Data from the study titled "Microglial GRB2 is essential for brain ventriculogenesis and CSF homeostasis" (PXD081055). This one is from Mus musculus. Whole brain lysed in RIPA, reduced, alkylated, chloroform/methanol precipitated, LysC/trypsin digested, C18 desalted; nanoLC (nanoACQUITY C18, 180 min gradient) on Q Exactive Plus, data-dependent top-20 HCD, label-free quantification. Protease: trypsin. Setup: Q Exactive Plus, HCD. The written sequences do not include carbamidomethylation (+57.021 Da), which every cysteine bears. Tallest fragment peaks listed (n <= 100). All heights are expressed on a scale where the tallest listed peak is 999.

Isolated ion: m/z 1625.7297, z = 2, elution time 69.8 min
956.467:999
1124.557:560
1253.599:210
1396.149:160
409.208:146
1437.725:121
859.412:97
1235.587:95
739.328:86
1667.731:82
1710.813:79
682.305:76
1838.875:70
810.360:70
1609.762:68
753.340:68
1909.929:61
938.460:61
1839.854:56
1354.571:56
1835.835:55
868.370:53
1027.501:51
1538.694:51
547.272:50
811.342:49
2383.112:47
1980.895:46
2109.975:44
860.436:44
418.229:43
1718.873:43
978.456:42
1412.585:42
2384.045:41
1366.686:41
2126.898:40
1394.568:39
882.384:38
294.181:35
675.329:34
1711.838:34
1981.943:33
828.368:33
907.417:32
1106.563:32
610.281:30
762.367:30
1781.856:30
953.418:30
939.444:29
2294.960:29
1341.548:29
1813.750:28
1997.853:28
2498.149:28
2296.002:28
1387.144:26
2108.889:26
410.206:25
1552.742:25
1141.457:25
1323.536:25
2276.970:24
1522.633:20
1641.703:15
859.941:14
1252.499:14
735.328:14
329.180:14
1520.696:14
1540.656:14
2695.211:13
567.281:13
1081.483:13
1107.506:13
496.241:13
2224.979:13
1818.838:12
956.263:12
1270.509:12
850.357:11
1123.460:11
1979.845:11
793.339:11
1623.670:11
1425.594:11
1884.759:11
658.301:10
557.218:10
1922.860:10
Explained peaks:
956.47 y9+
1124.56 y11+
1253.60 y12+
1396.15 y29++
409.21 int(PPVN[Deamidated])
1437.73 y14+
859.41 y8+
1235.59 y12-H2O+
1710.81 y17+
1838.88 y19+
1609.76 y16+
753.34 b8+
1909.93 y20+
938.46 y9-H2O+
868.37 b9+
1027.50 y10+
547.27 y5+
2383.11 y25+
2109.98 y22+
418.23 y4+
1412.59 b15+
1366.69 y13+
2126.90 b23+
1394.57 b15-H2O+
294.18 int(PPV)
675.33 y6+
1106.56 y11-H2O+
610.28 int(PPSQEA)
762.37 y7+
1781.86 y18+
939.44 y9-NH3+
2294.96 b25+
1341.55 b14+
1813.75 b20+
1997.85 b22+
2498.15 y26+
1387.14 y29-H2O++
2108.89 b23-H2O+
410.21 int(PPSQ)
1552.74 y15+
1141.46 b12+
1323.54 b14-H2O+
2276.97 b25-H2O+
1522.63 b17-H2O+
1641.70 b18+
1252.50 b13-H2O+
735.33 b8-H2O+
329.18 y3-H2O+
1540.66 b17+
567.28 int(PPVN[Deamidated]GT)
2224.98 y23+
1270.51 b13+
850.36 b9-H2O+
1123.46 b12-H2O+
1979.85 b22-H2O+
1623.67 b18-H2O+
1884.76 b21+
658.30 y6-NH3+
557.22 b6+
Likeliest peptide: GEGESPPVN[Deamidated]GTDEAAGATGDAIEPAPPSQEAEAK
ID confidence: high
Molecular formula: C134H208N36O58; Cleavages seen: 24 of 33; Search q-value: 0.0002; Taxon: Mus musculus; Neutral mass: 3249.445 Da; Order not fixed by the main ion series: G1-S5, P7-V8, G10-T11, A31-K34